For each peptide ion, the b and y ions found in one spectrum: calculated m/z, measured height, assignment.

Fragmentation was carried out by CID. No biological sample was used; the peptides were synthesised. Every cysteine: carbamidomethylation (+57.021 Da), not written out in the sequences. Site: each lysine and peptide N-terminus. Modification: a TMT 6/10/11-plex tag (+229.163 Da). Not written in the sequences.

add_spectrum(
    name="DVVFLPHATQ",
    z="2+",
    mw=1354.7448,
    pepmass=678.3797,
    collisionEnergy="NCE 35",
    masses=[605.345, 803.486, 519.303, 554.821, 553.273, 690.402, 666.357, 543.334, 345.197, 1037.598, 900.539, 407.216, 248.124, 1108.635, 444.266, 456.220, 813.425, 912.494, 1011.562, 319.161, 1209.683],
    heights=[999, 879, 749, 460, 370, 200, 150, 90, 80, 80, 60, 50, 30, 30, 20, 20, 20, 20, 20, 10, 10],
    label=["b9++", "b5+", "b7++", "b8++", "y5+", "b4+", "y6+", "b3+", "b1+", "b7+", "b6+", "y7++", "y2+", "b8+", "b2+", "y4+", "y7+", "y8+", "y9+", "y3+", "b9+"]
)

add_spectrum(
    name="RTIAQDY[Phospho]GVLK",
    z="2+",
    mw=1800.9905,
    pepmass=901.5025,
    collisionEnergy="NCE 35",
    masses=[914.526, 888.479, 376.276, 1202.602, 1426.729, 600.403, 671.440, 489.360, 645.450, 1003.506, 1313.645, 1416.734, 386.271, 799.499, 487.319, 713.868, 1157.555, 1315.686, 400.253, 658.347, 601.805, 607.792, 1214.577, 457.766, 588.428, 444.743],
    heights=[999, 649, 529, 270, 260, 230, 200, 130, 130, 130, 130, 130, 120, 90, 80, 70, 70, 60, 50, 40, 30, 30, 30, 20, 20, 10],
    label=["b6+", "y5+", "y1+", "y8+", "b10+", "b3+", "b4+", "y2+", "y4+", "y6+", "b9+", "y10+", "b1+", "b5+", "b2+", "b10++", "b7+", "y9+", "b5++", "y9++", "y8++", "b8++", "b8+", "b6++", "y3+", "y5++"]
)

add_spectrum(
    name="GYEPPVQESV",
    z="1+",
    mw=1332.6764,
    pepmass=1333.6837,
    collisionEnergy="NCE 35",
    masses=[755.393, 579.298, 1129.573, 1000.530, 872.472, 1216.605, 676.350, 450.255, 773.403, 658.341],
    heights=[999, 529, 340, 310, 240, 180, 100, 70, 30, 20],
    label=["y7+", "b3+", "b8+", "b7+", "b6+", "b9+", "b4+", "b2+", "b5+", "y6+"]
)

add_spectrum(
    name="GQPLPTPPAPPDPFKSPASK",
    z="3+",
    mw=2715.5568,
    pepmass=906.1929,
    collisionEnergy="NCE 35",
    masses=[660.408, 1397.763, 814.974, 947.546, 823.488, 625.387, 1046.596, 1088.630, 1151.664, 631.398, 415.250, 718.430, 1319.809, 1000.074, 538.347, 376.276, 1043.590, 1628.941, 287.192, 463.308, 850.493, 998.069, 1171.151, 1531.888],
    heights=[999, 672, 307, 269, 230, 211, 211, 192, 173, 135, 115, 115, 115, 96, 58, 38, 38, 38, 19, 19, 19, 19, 19, 19],
    label=["y8++", "b12+", "y11++", "y14++", "b6+", "b4+", "y16++", "b9+", "y18++", "y4+", "b2+", "y5+", "y8+", "b15++", "y6++", "y1+", "b16++", "y11+", "b1+", "y2+", "y12++", "y15++", "b19++", "y10+"]
)

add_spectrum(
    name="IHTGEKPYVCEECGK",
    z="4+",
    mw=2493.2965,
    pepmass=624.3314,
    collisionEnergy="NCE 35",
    masses=[688.009, 591.652, 634.666, 593.328, 433.297, 562.845, 742.437, 548.638, 495.294, 886.974, 581.361, 722.370, 951.495, 822.453, 692.903, 707.017, 297.168, 462.271, 376.276, 685.818, 851.413, 480.313, 506.225, 375.566, 672.337, 1011.444, 555.760, 576.634, 361.689, 611.371, 343.254, 384.216, 407.917, 426.210, 767.425, 957.479, 637.291, 638.382, 718.024, 864.447],
    heights=[999, 899, 819, 699, 649, 410, 400, 320, 310, 260, 240, 220, 220, 190, 170, 170, 160, 150, 120, 120, 90, 70, 70, 60, 60, 50, 40, 40, 30, 30, 20, 20, 20, 20, 20, 20, 10, 10, 10, 10],
    label=["b13+++", "b11+++", "b12+++", "y3+", "y2+", "b6++", "b9++", "b10+++", "b9+++", "b11++", "b3+", "y4+", "b12++", "b10++", "b8++", "b14+++", "y3++", "b8+++", "y1+", "y9++", "y5+", "b2+", "y6++", "b6+++", "y13+++", "y6+", "y7++", "y10+++", "y4++", "b7++", "b1+", "b5++", "b7+++", "y5++", "b5+", "y12++", "y8++", "b4+", "y14+++", "y10++"]
)

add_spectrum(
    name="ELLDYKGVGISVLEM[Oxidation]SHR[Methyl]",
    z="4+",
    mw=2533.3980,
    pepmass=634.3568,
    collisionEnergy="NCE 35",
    masses=[689.304, 612.340, 867.016, 717.424, 817.482, 802.388, 773.966, 700.408, 610.868, 639.379, 560.261, 988.488, 923.558, 401.697, 413.226, 782.764, 901.456, 494.748, 451.232, 472.297, 585.381, 326.194, 579.800, 688.377, 230.439, 657.845, 189.135, 280.634, 345.155, 419.892, 551.290, 557.985, 836.474, 975.519, 1158.594, 359.213, 650.682, 726.071, 863.471, 988.079, 1032.062],
    heights=[999, 589, 519, 500, 400, 340, 320, 290, 230, 230, 190, 190, 170, 150, 110, 100, 70, 60, 50, 50, 50, 40, 40, 40, 30, 30, 20, 20, 20, 20, 20, 20, 20, 20, 20, 10, 10, 10, 10, 10, 10],
    label=["y5+", "y14+++", "b12++", "b9++", "b11++", "y6+", "b10++", "b4+", "b6++", "b7++", "y4+", "y8+", "b13++", "y6++", "y3+", "b17+++", "y7+", "y8++", "y7++", "b2+", "b3+", "y2+", "y10++", "y16+++", "y5+++", "y12++", "y1+", "y4++", "y5++", "y11+++", "y9++", "y13+++", "y13++", "y15++", "y10+", "b1+", "y15+++", "y17+++", "b5+", "b14++", "y16++"]
)

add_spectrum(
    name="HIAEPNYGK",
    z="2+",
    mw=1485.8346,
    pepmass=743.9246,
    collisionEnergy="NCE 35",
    masses=[807.456, 680.393, 1007.536, 367.229, 1120.620, 480.313, 376.276, 551.350, 710.403, 936.499, 433.297, 596.361, 556.290, 1111.573, 504.272, 891.489, 1054.552, 340.700, 404.232, 446.248, 527.780, 777.446, 355.705],
    heights=[999, 879, 559, 340, 300, 260, 210, 200, 160, 150, 100, 100, 70, 50, 30, 30, 30, 20, 20, 20, 20, 20, 10],
    label=["y5+", "b4+", "y7+", "b1+", "y8+", "b2+", "y1+", "b3+", "y4+", "y6+", "y2+", "y3+", "b8++", "b8+", "y7++", "b6+", "b7+", "b4++", "y5++", "b6++", "b7++", "b5+", "y4++"]
)

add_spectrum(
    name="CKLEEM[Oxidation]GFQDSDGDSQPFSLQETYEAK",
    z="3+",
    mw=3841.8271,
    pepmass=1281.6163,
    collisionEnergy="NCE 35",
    masses=[1541.805, 1151.522, 1043.977, 856.923, 957.953, 1756.896, 1097.568, 1928.944, 1210.652, 969.509, 1297.684, 1502.191, 840.466, 1437.670, 1698.768, 771.406, 1087.493, 1261.082, 1734.287, 860.543, 1066.005, 1118.628, 739.419, 799.410, 576.355, 1634.247, 447.313, 1373.641, 1712.839, 735.380, 989.585, 1265.663, 1444.752, 1469.753, 1552.715, 495.296, 559.818, 964.976, 1597.812, 1669.864, 1799.871, 1914.898, 376.276, 747.459, 986.463, 1317.099, 1363.110, 1427.632, 1492.153, 430.775, 549.287, 633.335, 661.846, 722.880, 835.435, 900.439, 1022.489, 1123.519, 1200.048, 1322.685, 1548.695, 1871.922, 649.346, 936.465, 1187.548],
    heights=[999, 699, 500, 462, 462, 362, 337, 300, 250, 237, 237, 237, 200, 187, 162, 150, 137, 137, 137, 125, 125, 125, 100, 100, 87, 87, 75, 75, 75, 62, 62, 62, 62, 62, 62, 50, 50, 50, 50, 50, 50, 50, 37, 37, 37, 37, 37, 37, 37, 25, 25, 25, 25, 25, 25, 25, 25, 25, 25, 25, 25, 25, 12, 12, 12],
    label=["y11+", "b16++", "b14++", "b10++", "b12++", "y13+", "y7+", "y15+", "y8+", "y6+", "y9+", "b22++", "y5+", "b21++", "b25++", "y11++", "b15++", "y20++", "b26++", "b3+", "y17++", "b5+", "y4+", "b9++", "y3+", "b24++", "y2+", "b20++", "b10+", "b8++", "b4+", "b6+", "y10+", "b8+", "b23++", "b4++", "b5++", "y15++", "b9+", "y12+", "b11+", "b12+", "y1+", "b2+", "b13++", "b19++", "y22++", "y23++", "y24++", "b3++", "y7++", "b6++", "b7++", "y10++", "y12++", "b11++", "y16++", "y18++", "b17++", "b7+", "y25++", "y14+", "y9++", "y14++", "y19++"]
)